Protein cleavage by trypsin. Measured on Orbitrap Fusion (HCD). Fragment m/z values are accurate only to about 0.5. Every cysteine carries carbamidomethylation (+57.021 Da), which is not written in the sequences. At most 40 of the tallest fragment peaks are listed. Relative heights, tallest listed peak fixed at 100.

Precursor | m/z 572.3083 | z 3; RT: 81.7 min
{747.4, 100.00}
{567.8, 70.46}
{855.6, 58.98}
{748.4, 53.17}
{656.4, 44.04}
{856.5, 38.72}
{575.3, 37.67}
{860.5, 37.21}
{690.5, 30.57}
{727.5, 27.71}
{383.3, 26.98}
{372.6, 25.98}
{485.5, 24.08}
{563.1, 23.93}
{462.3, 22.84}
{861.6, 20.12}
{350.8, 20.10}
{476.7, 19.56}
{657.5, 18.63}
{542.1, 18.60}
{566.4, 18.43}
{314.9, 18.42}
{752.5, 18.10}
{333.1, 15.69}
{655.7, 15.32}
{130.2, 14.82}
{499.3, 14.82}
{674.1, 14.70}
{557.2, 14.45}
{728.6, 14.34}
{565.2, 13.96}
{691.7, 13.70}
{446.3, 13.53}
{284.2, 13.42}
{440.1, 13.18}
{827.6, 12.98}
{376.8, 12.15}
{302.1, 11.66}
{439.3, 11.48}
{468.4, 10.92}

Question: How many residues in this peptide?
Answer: The peptide has 16 residues.

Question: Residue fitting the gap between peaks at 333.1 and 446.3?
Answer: Delta = 113.2; match: leucine or isoleucine (L/I) (residue mass 113.1).

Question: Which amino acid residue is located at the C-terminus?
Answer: R = arginine.

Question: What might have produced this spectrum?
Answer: SLRDALAQIGDELSAR - almost certain, 99%

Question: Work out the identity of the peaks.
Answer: y3 = 333.1, y4 = 446.3, prec-18^3 = 566.4, y5 = 575.3, b6 = 656.4, b6 13C = 657.5, y6 = 690.5, y6 13C = 691.7, b7 = 727.5, b7 13C = 728.6, y7 = 747.4, y7 13C = 748.4, b8 = 855.6, b8 13C = 856.5, y8 = 860.5, y8 13C = 861.6

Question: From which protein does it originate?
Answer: Apolipoprotein A1/A4/E (TK0001_0848, A0A2N9AJV8), residues 947 to 962 (shared; other genes: 1).

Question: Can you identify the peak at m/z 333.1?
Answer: At m/z 333.1: y3, corresponding to the last 3 residues (SAR), charge 1+.

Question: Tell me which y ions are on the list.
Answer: y3, y4, y5, y6, y7 and y8.

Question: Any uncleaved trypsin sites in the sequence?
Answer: Missed cleavages: 1; C-terminal to R3.